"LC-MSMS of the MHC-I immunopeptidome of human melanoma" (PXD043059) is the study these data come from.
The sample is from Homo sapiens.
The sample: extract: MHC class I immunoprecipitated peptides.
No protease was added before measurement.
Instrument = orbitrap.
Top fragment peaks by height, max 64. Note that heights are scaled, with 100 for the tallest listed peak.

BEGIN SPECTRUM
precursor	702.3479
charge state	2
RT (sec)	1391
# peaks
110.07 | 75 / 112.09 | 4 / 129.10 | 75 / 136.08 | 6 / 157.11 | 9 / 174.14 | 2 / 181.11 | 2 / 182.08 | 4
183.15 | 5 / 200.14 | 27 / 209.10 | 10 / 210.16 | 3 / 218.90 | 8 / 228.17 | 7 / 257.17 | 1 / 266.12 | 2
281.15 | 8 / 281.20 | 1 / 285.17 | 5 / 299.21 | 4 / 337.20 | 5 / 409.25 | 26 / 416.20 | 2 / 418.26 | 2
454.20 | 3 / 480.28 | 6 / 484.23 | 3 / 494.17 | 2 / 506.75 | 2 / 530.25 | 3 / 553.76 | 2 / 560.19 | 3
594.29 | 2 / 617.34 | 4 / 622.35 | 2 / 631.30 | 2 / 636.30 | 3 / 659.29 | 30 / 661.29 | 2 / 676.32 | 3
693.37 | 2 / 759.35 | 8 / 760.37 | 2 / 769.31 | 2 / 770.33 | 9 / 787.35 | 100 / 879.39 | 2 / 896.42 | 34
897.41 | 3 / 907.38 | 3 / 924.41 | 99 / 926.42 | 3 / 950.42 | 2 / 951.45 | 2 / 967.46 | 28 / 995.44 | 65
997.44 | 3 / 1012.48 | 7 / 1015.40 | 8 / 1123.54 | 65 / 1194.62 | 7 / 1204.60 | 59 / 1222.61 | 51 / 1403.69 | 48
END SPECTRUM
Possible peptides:
#1 RQMNEQHAKVY	99%
Modifications: none | Calculated monoisotopic mass: 1402.6776 Da | Intensity explained: 75% | Bond coverage: 9 of 10 | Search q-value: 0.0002 | Protein match: Cerebellar degeneration-related protein 2 (CDR2, Q01850) | Protein positions: 74-84 | Protein's organism: Homo sapiens | Observed mass: 1402.681 Da
Peaks accounted for:
* 787.35 = b6
* 924.41 = b7
* 995.44 = b8
* 1123.54 = b9
* 1204.60 = b10-H2O
* 1222.61 = b10
* 1403.69 = precursor
* 896.42 = a7
* 659.29 = b5
* 967.46 = a8
* 200.14 = int(AK)
* 409.25 = y3
* 209.10 = int(HA)
* 770.33 = b6-NH3
* 281.15 = y2
* 759.35 = a6
* 228.17 = int(KV)
* 1194.62 = a10
* 480.28 = y4
* 136.08 = imm. Y
* 337.20 = int(HAK)
* 285.17 = b2
* 182.08 = y1
* 299.21 = int(AKV)
* 112.09 = imm. R-NH3
* 617.34 = y5
* 530.25 = b4
* 454.20 = b7-NH3^2
* 907.38 = b7-NH3
* 631.30 = a5
* 553.76 = b9-NH3^2
* 416.20 = b3
* 181.11 = int(HA-CO)
* 266.12 = int(QH)
* 257.17 = a2